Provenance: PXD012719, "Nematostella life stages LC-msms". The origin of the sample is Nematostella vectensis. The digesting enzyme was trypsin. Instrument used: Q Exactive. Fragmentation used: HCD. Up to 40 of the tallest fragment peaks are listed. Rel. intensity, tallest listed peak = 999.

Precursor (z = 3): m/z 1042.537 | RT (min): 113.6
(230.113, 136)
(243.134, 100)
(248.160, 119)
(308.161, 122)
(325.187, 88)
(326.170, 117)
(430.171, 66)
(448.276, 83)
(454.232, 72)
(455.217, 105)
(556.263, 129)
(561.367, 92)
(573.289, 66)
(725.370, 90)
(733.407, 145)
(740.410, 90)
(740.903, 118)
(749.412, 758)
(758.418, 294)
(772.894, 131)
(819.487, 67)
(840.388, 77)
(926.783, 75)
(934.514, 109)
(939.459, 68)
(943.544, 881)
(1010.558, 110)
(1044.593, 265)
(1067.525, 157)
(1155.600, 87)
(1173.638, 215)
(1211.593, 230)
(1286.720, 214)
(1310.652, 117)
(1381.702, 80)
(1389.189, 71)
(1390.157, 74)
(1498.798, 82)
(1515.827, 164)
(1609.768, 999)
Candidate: LLHGWLVDPQNAEAVTAVGSSSYNQLVEK, probable
Mods: none
Formula: C139H217N37O45
Bonds covered: 7 of 28
Source protein: Ubiquitin carboxyl-terminal hydrolase (NEMVEDRAFT_v1g130466, A7SSZ3)
Location: 126-154
Measured neutral mass: 3124.589 Da
Order not shown by the fragments: L1-V7, P9-A14, V15-T16, G19-S20, S21-K29
Peak labels: 772.894 = b14++; 819.487 = b7; 934.514 = b8; 1067.525 = y9; 1211.593 = y11; 1310.652 = y12; 1381.702 = y13